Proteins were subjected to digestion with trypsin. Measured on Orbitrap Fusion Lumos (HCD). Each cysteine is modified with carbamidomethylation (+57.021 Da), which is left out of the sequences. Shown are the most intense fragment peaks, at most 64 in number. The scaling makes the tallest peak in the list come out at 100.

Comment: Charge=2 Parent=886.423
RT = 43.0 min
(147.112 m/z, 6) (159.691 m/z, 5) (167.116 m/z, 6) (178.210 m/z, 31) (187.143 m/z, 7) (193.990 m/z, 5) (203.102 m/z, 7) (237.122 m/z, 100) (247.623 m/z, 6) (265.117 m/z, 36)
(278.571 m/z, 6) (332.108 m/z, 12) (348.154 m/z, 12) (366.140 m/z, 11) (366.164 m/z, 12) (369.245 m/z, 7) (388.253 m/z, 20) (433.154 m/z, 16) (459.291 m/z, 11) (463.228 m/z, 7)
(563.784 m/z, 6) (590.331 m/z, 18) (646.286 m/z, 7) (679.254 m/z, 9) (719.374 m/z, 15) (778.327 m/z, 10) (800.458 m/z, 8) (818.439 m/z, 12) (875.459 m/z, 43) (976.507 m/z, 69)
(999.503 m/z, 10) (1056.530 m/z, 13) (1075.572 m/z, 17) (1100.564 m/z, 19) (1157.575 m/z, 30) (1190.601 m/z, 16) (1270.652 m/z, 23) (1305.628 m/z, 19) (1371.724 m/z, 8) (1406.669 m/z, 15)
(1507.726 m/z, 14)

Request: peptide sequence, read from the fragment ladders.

Precursor at m/z 886.423 and 2+, hence neutral mass 1770.831 Da.

Take water plus a proton (19.018) as the start and read the y series from the C-terminus:
y1 147.112: +128.094 = K
y 388.253: +241.141 = possibly L/I + Q
y 459.291: +71.038 = A
y 590.331: +131.040 = M
y 719.374: +129.043 = E
y 818.439: +99.065 = V
y 875.459: +57.020 = G
y 976.507: +101.048 = T
y 1075.572: +99.065 = V
y 1190.601: +115.029 = D
y 1305.628: +115.027 = D
y 1406.669: +101.041 = T
y 1507.726: +101.057 = T
From the last y ion to the whole peptide (MH+): 264.11 = possibly T + Y

Stepping through the b ions from the N-terminus, beginning from a proton (1.007):
b2 265.117: +264.110 = possibly T + Y
b3 366.164: +101.047 = T

Partial sequence: <264.110>TTDDVTGVEMA<241.141>K.

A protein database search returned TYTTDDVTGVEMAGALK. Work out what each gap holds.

264.110 Da is TY, whose residues add up to 264.111.
241.141 Da is GAL, whose residues add up to 241.143.
Peptide mass: 1770.835 Da (calculated).

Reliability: 0.99
Ion assignments: y1+ +K 147.112, y4+ +GAL 388.253, y5+ +A 459.291, y6+ +M 590.331, y7+ +E 719.374, y8+ +V 818.439, y9+ +G 875.459, y10+ +T 976.507, y11+ +V 1075.572, y12+ +D 1190.601, y13+ +D 1305.628, y14+ +T 1406.669, y15+ +T 1507.726, b2+ +TY 265.117, b3+ +T 366.164, b3-H2O+ 348.154, b6-H2O+ 679.254, b7-H2O+ 778.327, a2+ 237.122, internal-TT 203.102, internal-TDD 332.108, internal-TTDD 433.154
Likely co-fragmented peptide: ENGTVITGPALEEAVDR (2+), giving y9+ 999.503, y10+ 1056.530, y11+ 1157.575, y12+ 1270.652